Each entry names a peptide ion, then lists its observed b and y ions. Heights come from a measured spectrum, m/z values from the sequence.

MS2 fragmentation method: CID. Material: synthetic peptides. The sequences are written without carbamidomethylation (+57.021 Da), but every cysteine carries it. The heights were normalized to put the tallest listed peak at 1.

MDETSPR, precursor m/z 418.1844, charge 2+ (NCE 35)
175.119 / 0.06 "y1"
230.629 / 0.02 "y4(2+)"
247.075 / 0.58 "b2"
272.172 / 0.16 "y2"
295.151 / 0.02 "y5(2+)"
352.664 / 0.02 "y6(2+)"
359.204 / 0.38 "y3"
376.117 / 0.33 "b3"
460.251 / 0.54 "y4"
477.165 / 0.12 "b4"
564.197 / 0.03 "b5"
589.294 / 1.00 "y5"
661.250 / 0.02 "b6"
704.321 / 0.77 "y6"

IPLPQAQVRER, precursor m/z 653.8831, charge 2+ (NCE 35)
211.144 / 0.10 "b2"
304.162 / 0.04 "y2"
324.228 / 0.06 "b3"
443.746 / 0.04 "y7(2+)"
460.263 / 0.03 "y3"
492.273 / 1.00 "y8(2+)"
549.340 / 0.29 "b5"
559.331 / 0.04 "y4"
566.827 / 0.05 "b10(2+)"
597.341 / 0.90 "y10(2+)"
620.377 / 0.02 "b6"
687.390 / 0.03 "y5"
748.435 / 0.02 "b7"
758.427 / 0.06 "y6"
847.504 / 0.02 "b8"
886.485 / 0.06 "y7"
983.538 / 0.28 "y8"
1003.605 / 0.05 "b9"
1096.622 / 0.08 "y9"
1132.647 / 0.36 "b10"

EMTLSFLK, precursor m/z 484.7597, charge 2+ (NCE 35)
147.113 / 0.06 "y1"
247.652 / 0.01 "y4(2+)"
260.197 / 0.09 "y2"
261.090 / 0.04 "b2"
362.138 / 0.01 "b3"
407.265 / 0.28 "y3"
475.222 / 0.05 "b4"
494.297 / 1.00 "y4"
607.381 / 0.14 "y5"
708.429 / 0.18 "y6"
709.323 / 0.06 "b6"
822.407 / 0.02 "b7"

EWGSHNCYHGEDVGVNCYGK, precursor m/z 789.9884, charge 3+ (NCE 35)
299.124 / 0.03 "b5(2+)"
316.129 / 0.05 "b2"
367.198 / 0.10 "y3"
399.184 / 0.02 "y7(2+)"
460.183 / 0.03 "b4"
506.232 / 0.03 "y9(2+)"
517.693 / 0.02 "b8(2+)"
527.228 / 0.19 "y4"
570.753 / 0.05 "y10(2+)"
586.222 / 0.19 "b9(2+)"
597.242 / 0.10 "b5"
599.264 / 0.06 "y11(2+)"
614.733 / 0.05 "b10(2+)"
641.271 / 0.44 "y5"
667.793 / 0.45 "y12(2+)"
679.254 / 0.18 "b11(2+)"
711.284 / 0.03 "b6"
736.768 / 0.45 "b12(2+)"
740.340 / 0.19 "y6"
749.325 / 0.15 "y13(2+)"
797.361 / 0.92 "y7"
814.813 / 0.03 "b14(2+)"
829.340 / 0.23 "y14(2+)"
864.347 / 0.18 "b15(2+)"
871.315 / 0.03 "b7"
886.362 / 0.82 "y15(2+)"
896.429 / 0.79 "y8"
921.368 / 0.06 "b16(2+)"
954.891 / 0.53 "y16(2+)"
998.407 / 0.19 "y17(2+)"
1001.384 / 0.08 "b17(2+)"
1011.456 / 0.39 "y9"
1026.918 / 1.00 "y18(2+)"
1034.379 / 0.11 "b8"
1082.915 / 0.10 "b18(2+)"
1111.426 / 0.21 "b19(2+)"
1119.958 / 0.02 "y19(2+)"
1140.499 / 0.16 "y10"
1171.437 / 0.03 "b9"
1197.521 / 0.68 "y11"
1334.579 / 0.05 "y12"

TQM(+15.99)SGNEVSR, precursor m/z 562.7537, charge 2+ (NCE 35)
175.119 / 0.04 "y1"
230.114 / 0.32 "b2"
262.151 / 0.14 "y2"
361.219 / 0.17 "y3"
374.683 / 0.07 "y7(2+)"
377.149 / 0.10 "b3"
448.201 / 0.12 "y8(2+)"
464.181 / 0.12 "b4"
490.262 / 0.12 "y4"
512.230 / 0.11 "y9(2+)"
521.202 / 0.08 "b5"
604.305 / 0.04 "y5"
635.245 / 0.07 "b6"
661.326 / 0.18 "y6"
748.358 / 0.39 "y7"
764.288 / 0.07 "b7"
863.356 / 0.03 "b8"
895.394 / 1.00 "y8"
950.388 / 0.06 "b9"

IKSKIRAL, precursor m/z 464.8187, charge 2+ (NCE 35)
242.186 / 0.16 "b2"
329.218 / 0.03 "b3"
344.229 / 0.04 "y6(2+)"
359.240 / 0.04 "y3"
363.753 / 0.03 "b6(2+)"
399.271 / 0.10 "b7(2+)"
408.277 / 0.45 "y7(2+)"
457.313 / 0.02 "b4"
472.324 / 0.11 "y4"
600.419 / 0.12 "y5"
687.451 / 1.00 "y6"
815.546 / 0.01 "y7"

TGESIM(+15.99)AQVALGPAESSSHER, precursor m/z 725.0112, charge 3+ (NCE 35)
288.119 / 0.04 "b3"
304.162 / 0.03 "y2"
351.662 / 0.02 "y6(2+)"
375.151 / 0.04 "b4"
416.183 / 0.01 "y7(2+)"
441.220 / 0.02 "y3"
451.702 / 0.03 "y8(2+)"
488.235 / 0.05 "b5"
500.228 / 0.16 "y9(2+)"
528.739 / 0.40 "y10(2+)"
585.281 / 0.15 "y11(2+)"
615.284 / 0.07 "y5"
620.799 / 0.19 "y12(2+)"
635.271 / 0.13 "b6"
670.334 / 0.13 "y13(2+)"
702.317 / 0.26 "y6"
706.308 / 0.75 "b7"
734.363 / 0.07 "y14(2+)"
769.882 / 0.42 "y15(2+)"
831.359 / 0.07 "y7"
834.366 / 0.08 "b8"
843.399 / 1.00 "y16(2+)"
899.941 / 0.40 "y17(2+)"
902.396 / 0.06 "y8"
933.435 / 0.04 "b9"
935.436 / 0.03 "b19(2+)"
943.457 / 0.81 "y18(2+)"
999.449 / 0.22 "y9"
1004.472 / 0.06 "b10"
1007.979 / 0.15 "y19(2+)"
1036.489 / 0.04 "y20(2+)"
1056.470 / 0.18 "y10"
1117.556 / 0.07 "b11"
1169.555 / 0.05 "y11"
1174.577 / 0.06 "b12"
1240.592 / 0.02 "y12"

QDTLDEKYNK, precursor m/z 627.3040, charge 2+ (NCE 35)
424.219 / 0.29 "y3"
505.761 / 1.00 "y8(2+)"
552.314 / 0.29 "y4"
554.251 / 0.29 "b9(2+)"
573.251 / 0.14 "b5"
681.357 / 1.00 "y5"
796.384 / 0.57 "y6"
909.468 / 0.14 "y7"
1010.515 / 0.57 "y8"

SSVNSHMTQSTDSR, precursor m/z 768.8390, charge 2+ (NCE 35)
262.151 / 0.60 "y2"
377.178 / 0.10 "y3"
388.183 / 0.05 "b4"
463.206 / 0.02 "y8(2+)"
475.215 / 0.08 "b5"
478.226 / 0.12 "y4"
531.735 / 0.18 "y9(2+)"
565.258 / 0.43 "y5"
575.251 / 0.15 "y10(2+)"
612.274 / 0.27 "b6"
632.273 / 0.27 "y11(2+)"
638.267 / 0.05 "b12(2+)"
681.807 / 0.38 "y12(2+)"
693.316 / 0.30 "y6"
725.323 / 0.35 "y13(2+)"
743.314 / 0.45 "b7"
794.364 / 1.00 "y7"
844.362 / 0.12 "b8"
925.404 / 0.75 "y8"
972.420 / 0.18 "b9"
1059.452 / 0.10 "b10"
1062.463 / 0.55 "y9"
1149.495 / 0.32 "y10"
1160.500 / 0.05 "b11"
1263.538 / 0.12 "y11"
1275.527 / 0.80 "b12"
1362.559 / 0.08 "b13"

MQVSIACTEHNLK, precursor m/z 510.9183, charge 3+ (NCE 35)
260.106 / 0.15 "b2"
359.175 / 0.05 "b3"
451.213 / 0.01 "y7(2+)"
486.732 / 0.04 "y8(2+)"
543.274 / 0.02 "y9(2+)"
579.258 / 0.02 "b10(2+)"
586.790 / 0.30 "y10(2+)"
636.324 / 1.00 "y11(2+)"
640.341 / 0.01 "y5"
692.821 / 0.03 "b12(2+)"
700.354 / 0.23 "y12(2+)"
741.389 / 0.01 "y6"

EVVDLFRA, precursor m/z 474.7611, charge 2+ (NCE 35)
229.118 / 0.11 "b2"
246.156 / 0.53 "y2"
311.171 / 0.02 "y5(2+)"
328.187 / 0.05 "b3"
360.706 / 0.38 "y6(2+)"
393.224 / 1.00 "y3"
410.240 / 0.01 "y7(2+)"
430.237 / 0.16 "b7(2+)"
443.214 / 0.03 "b4"
506.309 / 0.25 "y4"
556.298 / 0.05 "b5"
621.336 / 0.47 "y5"
703.366 / 0.02 "b6"
720.404 / 0.25 "y6"

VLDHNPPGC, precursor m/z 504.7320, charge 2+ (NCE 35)
179.048 / 0.26 "y1"
213.160 / 0.20 "b2"
236.070 / 0.04 "y2"
328.187 / 0.04 "b3"
333.123 / 0.81 "y3"
338.674 / 0.07 "b6(2+)"
341.142 / 0.02 "y6(2+)"
387.201 / 0.13 "b7(2+)"
430.175 / 0.89 "y4"
455.198 / 0.19 "y8(2+)"
465.246 / 0.15 "b4"
544.218 / 0.04 "y5"
579.289 / 1.00 "b5"
676.341 / 0.52 "b6"
681.277 / 0.13 "y6"
773.394 / 0.15 "b7"
796.304 / 0.63 "y7"
830.416 / 0.46 "b8"

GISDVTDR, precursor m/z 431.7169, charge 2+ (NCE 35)
171.113 / 0.23 "b2"
175.119 / 0.02 "y1"
258.145 / 0.07 "b3"
290.146 / 0.04 "y2"
346.664 / 0.11 "y6(2+)"
373.172 / 0.06 "b4"
391.194 / 0.28 "y3"
403.206 / 0.04 "y7(2+)"
472.240 / 0.18 "b5"
490.262 / 0.09 "y4"
573.288 / 0.03 "b6"
605.289 / 0.15 "y5"
688.315 / 0.01 "b7"
692.321 / 1.00 "y6"